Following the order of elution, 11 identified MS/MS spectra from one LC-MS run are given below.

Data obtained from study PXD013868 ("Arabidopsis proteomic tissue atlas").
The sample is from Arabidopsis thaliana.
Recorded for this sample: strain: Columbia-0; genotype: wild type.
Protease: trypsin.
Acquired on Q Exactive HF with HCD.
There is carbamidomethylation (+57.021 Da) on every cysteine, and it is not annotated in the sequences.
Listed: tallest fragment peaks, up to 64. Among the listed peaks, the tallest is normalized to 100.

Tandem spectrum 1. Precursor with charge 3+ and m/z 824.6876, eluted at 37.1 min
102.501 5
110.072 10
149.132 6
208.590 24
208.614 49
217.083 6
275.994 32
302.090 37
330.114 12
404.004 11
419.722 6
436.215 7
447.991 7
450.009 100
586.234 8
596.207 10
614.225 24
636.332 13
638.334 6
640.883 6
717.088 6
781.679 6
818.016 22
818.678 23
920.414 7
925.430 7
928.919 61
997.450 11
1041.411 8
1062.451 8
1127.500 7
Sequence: ESMEHPRPYSESDSSDSLSSSR via the M+2 peak
Assignment confidence: strong, 90%
Next best: nothing close
Formula: C98H152N30O43S | Precursor neutral mass: 2471.041 Da (M+2 peak)
Fragment ions:
ion	m/z
Imm-H	110.072
b2	217.083
b3-H2O	330.114
y4	436.215
a5	586.234
b5-H2O	596.207
b5	614.225
y6	636.332
parent-H2O+++	818.016
y17-NH3++	920.414
y9	925.430
y17++	928.919
y18++	997.450
b9	1127.500

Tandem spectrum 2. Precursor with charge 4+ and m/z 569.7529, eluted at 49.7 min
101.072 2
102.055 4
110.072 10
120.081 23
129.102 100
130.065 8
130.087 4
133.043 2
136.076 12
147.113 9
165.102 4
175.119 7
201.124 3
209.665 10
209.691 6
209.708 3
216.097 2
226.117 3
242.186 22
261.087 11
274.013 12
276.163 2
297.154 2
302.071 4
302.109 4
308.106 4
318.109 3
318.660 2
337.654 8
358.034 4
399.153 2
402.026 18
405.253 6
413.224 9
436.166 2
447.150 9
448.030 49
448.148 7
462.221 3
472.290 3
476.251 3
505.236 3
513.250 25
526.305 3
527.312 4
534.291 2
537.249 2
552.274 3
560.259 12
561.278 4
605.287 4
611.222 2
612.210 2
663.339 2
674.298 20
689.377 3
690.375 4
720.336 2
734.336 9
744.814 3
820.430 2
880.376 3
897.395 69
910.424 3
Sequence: FCQWCGGPTKHEIPDGEEK via the M+1 peak
Assignment confidence: strong, 90%
Next best: nothing close
Formula: C98H143N27O32S2 | Precursor neutral mass: 2274.982 Da (M+1 peak)
Fragment ions:
ion	m/z
Imm-Q	101.072
Imm-E	102.055
Imm-H	110.072
Imm-F	120.081
y1-H2O	129.102
y1-NH3	130.087
Imm-C(cam)	133.043
y1	147.113
b2	308.106
y6++	337.654
b3	436.166
y4	462.221
y6	674.298
b12++	744.814

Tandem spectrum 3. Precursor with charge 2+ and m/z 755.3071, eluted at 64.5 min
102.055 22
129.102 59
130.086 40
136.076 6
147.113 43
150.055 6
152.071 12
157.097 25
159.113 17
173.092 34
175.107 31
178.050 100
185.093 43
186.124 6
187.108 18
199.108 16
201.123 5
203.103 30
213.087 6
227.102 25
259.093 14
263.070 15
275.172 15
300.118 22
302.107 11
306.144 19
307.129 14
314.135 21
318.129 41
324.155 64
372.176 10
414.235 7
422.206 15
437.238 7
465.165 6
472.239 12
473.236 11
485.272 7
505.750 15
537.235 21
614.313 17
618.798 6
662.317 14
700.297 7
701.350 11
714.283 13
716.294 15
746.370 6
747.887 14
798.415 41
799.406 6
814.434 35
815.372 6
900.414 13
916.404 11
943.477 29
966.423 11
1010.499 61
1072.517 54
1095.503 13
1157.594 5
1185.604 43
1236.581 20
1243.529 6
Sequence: TTDM[Oxidation]ETVYDM[Dioxidation]GAK
Assignment confidence: strong, 85%
Next best: nothing close
Formula: C60H96N14O27S2 | Precursor neutral mass: 1508.600 Da
Fragment ions:
ion	m/z
Imm-E	102.055
y1-H2O	129.102
y1-NH3	130.086
Imm-Y	136.076
y1	147.113
a2	175.107
b2-H2O	185.093
y2-NH3	201.123
b2	203.103
y3	275.172
b3-H2O	300.118
b3	318.129
b4	465.165
y6	716.294
y8	916.404

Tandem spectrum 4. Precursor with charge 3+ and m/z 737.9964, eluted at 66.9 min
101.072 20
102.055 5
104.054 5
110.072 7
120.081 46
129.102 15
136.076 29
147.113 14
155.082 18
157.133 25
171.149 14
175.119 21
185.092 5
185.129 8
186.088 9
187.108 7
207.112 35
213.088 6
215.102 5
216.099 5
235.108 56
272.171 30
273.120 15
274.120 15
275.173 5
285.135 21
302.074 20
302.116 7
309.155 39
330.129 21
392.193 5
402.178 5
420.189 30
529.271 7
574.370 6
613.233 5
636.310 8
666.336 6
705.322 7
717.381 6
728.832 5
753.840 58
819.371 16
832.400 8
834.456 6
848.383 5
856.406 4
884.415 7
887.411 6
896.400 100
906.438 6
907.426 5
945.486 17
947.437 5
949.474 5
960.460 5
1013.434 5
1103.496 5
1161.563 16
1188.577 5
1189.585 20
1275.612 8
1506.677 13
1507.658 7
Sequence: FSGQPGMPDDETDMESALKR via the M+1 peak
Assignment confidence: strong, 90%
Next best: nothing close
Formula: C91H143N25O35S2 | Precursor neutral mass: 2210.967 Da (M+1 peak)
Fragment ions:
ion	m/z
Imm-Q	101.072
Imm-E	102.055
Imm-M	104.054
Imm-F	120.081
int(PG)	155.082
int(AL-CO)	157.133
y1	175.119
int(PD-CO)	185.092
int(AL)	185.129
int(GQ)	186.088
a2	207.112
int(PD)	213.088
b2	235.108
int(SGQ)	273.120
b3-H2O	274.120
a4	392.193
b4-H2O	402.178
b4	420.189
y5	574.370
int(PGMPDD)	613.233
y12++	705.322
y13++	753.840
y14++	819.371
y7	834.456
y16++	896.400
y8	949.474
y10-H2O	1161.563
y13	1506.677

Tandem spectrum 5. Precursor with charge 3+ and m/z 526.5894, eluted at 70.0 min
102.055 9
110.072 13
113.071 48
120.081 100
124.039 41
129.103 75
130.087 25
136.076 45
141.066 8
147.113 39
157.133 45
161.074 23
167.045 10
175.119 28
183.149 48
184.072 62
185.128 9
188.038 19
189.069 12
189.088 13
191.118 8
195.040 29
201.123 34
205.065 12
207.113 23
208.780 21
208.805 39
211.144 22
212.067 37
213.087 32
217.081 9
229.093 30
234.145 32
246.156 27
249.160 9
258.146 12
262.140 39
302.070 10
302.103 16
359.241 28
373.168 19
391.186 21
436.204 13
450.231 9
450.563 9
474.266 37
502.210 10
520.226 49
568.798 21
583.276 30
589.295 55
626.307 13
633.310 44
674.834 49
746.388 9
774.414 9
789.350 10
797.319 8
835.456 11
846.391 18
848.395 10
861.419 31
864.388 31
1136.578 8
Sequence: NNPDFKDILEEDK via the M+1 peak
Assignment confidence: very strong, 99%
Next best: nothing close
Formula: C68H105N17O26 | Precursor neutral mass: 1576.746 Da (M+1 peak)
Fragment ions:
ion	m/z
Imm-E	102.055
Imm-F	120.081
y1-H2O	129.103
y1-NH3	130.087
y1	147.113
b2-NH3	212.067
b2	229.093
y2	262.140
y3-H2O	373.168
y3	391.186
y4-H2O	502.210
y4	520.226
y9++	568.798
y10++	626.307
y5	633.310
y11++	674.834
y6	746.388
y7	861.419
y9	1136.578

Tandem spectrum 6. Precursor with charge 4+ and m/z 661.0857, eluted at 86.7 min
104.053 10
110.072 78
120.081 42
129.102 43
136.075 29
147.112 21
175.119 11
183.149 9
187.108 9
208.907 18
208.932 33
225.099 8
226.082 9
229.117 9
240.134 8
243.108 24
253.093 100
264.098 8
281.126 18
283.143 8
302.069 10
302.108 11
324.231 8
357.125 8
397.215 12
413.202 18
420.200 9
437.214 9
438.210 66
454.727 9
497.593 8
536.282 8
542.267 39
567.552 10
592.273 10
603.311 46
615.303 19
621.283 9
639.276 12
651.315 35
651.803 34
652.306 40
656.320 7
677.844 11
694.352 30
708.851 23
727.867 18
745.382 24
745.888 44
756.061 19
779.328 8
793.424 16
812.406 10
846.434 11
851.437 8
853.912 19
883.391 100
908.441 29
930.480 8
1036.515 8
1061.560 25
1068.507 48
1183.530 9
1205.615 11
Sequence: QNMPLLVHGEVTDPSIDVFDREK via the M+2 peak
Assignment confidence: strong, 90%
Next best: nothing close
Formula: C115H183N31O38S | Precursor neutral mass: 2640.314 Da (M+2 peak)
Fragment ions:
ion	m/z
Imm-M	104.053
Imm-H	110.072
Imm-F	120.081
y1-H2O	129.102
y1	147.112
b2-H2O	225.099
b2-NH3	226.082
b2	243.108
b3-NH3	357.125
y6++	397.215
int(VTDP)	413.202
y7++	454.727
y10++	603.311
y16+++	615.303
y11-NH3++	652.306
parent-NH3++++	656.320
y5	694.352
b13-H2O++	708.851
y20+++	756.061
y6	793.424
y15++	853.912
y7	908.441
y10	1205.615

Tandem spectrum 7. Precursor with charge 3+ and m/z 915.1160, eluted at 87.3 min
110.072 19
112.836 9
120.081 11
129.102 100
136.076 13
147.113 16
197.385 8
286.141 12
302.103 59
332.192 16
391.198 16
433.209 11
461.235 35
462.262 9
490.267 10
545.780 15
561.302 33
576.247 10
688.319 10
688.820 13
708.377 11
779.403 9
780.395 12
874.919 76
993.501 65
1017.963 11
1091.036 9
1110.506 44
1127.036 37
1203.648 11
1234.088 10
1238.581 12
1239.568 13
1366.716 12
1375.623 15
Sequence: KFDVAFAVDPLYHQTSAQFDEGGAK via the M+2 peak
Assignment confidence: very strong, 99%
Next best: nothing close
Formula: C125H181N31O39 | Precursor neutral mass: 2742.326 Da (M+2 peak)
Fragment ions:
ion	m/z
Imm-H	110.072
Imm-F	120.081
y1-H2O	129.102
Imm-Y	136.076
y1	147.113
int(DVA)	286.141
y4	332.192
b3	391.198
int(FDVA)	433.209
y5	461.235
b4	490.267
b10++	545.780
b5	561.302
y13++	688.319
y13++ iso1	688.820
b6	708.377
b7	779.403
y16++	874.919
b9	993.501
y20++	1091.036
y11	1110.506
b11	1203.648
b22++	1234.088
y12	1238.581
b12	1366.716
y13	1375.623

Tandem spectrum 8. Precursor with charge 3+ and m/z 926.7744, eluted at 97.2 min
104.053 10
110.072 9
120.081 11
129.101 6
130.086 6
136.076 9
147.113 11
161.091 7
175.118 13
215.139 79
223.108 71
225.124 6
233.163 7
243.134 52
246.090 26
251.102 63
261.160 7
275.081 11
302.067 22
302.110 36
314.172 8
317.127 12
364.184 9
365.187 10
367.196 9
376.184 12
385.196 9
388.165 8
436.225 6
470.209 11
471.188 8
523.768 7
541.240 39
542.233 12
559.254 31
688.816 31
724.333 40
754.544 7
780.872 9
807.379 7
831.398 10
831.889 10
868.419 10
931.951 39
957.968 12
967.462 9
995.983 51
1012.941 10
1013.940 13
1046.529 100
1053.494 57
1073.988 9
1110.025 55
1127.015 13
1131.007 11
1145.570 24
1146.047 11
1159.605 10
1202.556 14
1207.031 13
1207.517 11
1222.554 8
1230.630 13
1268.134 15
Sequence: EIMNALDGAGAAASEEEVRQEVAAMSK via the M+1 peak
Assignment confidence: strong, 90%
Next best: nothing close
Formula: C113H189N33O44S2 | Precursor neutral mass: 2777.301 Da (M+1 peak)
Fragment ions:
ion	m/z
Imm-M	104.053
y1-H2O	129.101
y1-NH3	130.086
y1	147.113
a2	215.139
b2-H2O	225.124
b2	243.134
int(MN)	246.090
int(MNA)	317.127
y3	365.187
y4	436.225
b4-H2O	470.209
b4-NH3	471.188
b5-H2O	541.240
b5-NH3	542.233
b5	559.254
y18++	931.951
y19++	967.462
y20++	995.983
y21++	1053.494
y22++	1110.025
b22-H2O++	1127.015
y23++	1145.570
y24++	1202.556
y11-NH3	1230.630

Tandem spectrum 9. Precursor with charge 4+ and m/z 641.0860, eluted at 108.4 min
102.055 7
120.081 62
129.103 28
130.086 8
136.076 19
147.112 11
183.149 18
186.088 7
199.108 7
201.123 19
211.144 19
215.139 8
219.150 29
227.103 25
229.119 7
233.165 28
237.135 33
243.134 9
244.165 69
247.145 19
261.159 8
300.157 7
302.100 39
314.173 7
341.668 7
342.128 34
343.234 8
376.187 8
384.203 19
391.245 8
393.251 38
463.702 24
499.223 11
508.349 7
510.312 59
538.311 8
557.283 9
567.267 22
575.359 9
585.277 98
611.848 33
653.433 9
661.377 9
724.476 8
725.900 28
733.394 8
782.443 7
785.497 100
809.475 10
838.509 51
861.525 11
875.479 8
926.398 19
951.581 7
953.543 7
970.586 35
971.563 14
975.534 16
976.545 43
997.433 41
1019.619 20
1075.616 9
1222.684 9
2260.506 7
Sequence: VHFSNPEDAIEVFVDGYAVKVPK via the M+1 peak
Assignment confidence: very strong, 99%
Next best: nothing close
Formula: C119H178N28O35 | Precursor neutral mass: 2560.315 Da (M+1 peak)
Fragment ions:
ion	m/z
Imm-E	102.055
Imm-F	120.081
y1-H2O	129.103
y1-NH3	130.086
Imm-Y	136.076
y1	147.112
int(PE-CO)	199.108
int(EV-CO)	201.123
int(IE-CO)	215.139
int(VF-CO)	219.150
int(PE)	227.103
int(EV)	229.119
b2	237.135
int(IE)	243.134
y2	244.165
int(VF)	247.145
int(DAI)	300.157
int(AIE)	314.173
b6++	341.668
int(PED)	342.128
y3	343.234
int(EVF)	376.187
b3	384.203
b8++	463.702
b9++	499.223
y10++	538.311
a5	557.283
b5-H2O	567.267
b5	585.277
y11++	611.848
y12++	661.377
y13++	725.900
y14++	782.443
y8	861.525
y16++	875.479
b8	926.398
y9	976.545
b9	997.433
y10	1075.616
y11	1222.684

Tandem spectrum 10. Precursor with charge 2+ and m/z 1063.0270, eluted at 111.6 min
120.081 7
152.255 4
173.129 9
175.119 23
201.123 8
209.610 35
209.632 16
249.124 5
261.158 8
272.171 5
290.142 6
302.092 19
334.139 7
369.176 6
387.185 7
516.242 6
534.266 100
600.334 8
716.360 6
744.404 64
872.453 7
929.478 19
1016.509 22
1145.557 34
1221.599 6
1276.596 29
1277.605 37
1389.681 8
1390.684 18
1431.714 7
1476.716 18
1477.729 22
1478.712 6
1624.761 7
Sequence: ISLGEFSLMESGQPLPFDR via the M+2 peak
Assignment confidence: very strong, 99%
Next best: nothing close
Formula: C95H147N23O30S | Precursor neutral mass: 2124.039 Da (M+2 peak)
Fragment ions:
ion	m/z
Imm-F	120.081
a2	173.129
y1	175.119
b2	201.123
y2	290.142
int(GEF)	334.139
int(SLGE)	387.185
y4	534.266
b7-H2O	716.360
y6	744.404
y7	872.453
y8	929.478
y9	1016.509
y10	1145.557
y11	1276.596
y11 iso1	1277.605
y12	1389.681
y12 iso1	1390.684
b14	1476.716
b14 iso1	1477.729

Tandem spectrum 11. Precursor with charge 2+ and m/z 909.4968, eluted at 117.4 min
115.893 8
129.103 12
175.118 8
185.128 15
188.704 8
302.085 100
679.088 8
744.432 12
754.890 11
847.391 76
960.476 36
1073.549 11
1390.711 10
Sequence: AILEFGLLLGGDVDTQR via the M+1 peak
Assignment confidence: strong, 90%
Next best: nothing close
Formula: C81H133N21O26 | Precursor neutral mass: 1816.979 Da (M+1 peak)
Fragment ions:
ion	m/z
y1	175.118
b2	185.128
b7	744.432
y8	847.391
y9	960.476
y10	1073.549
y13	1390.711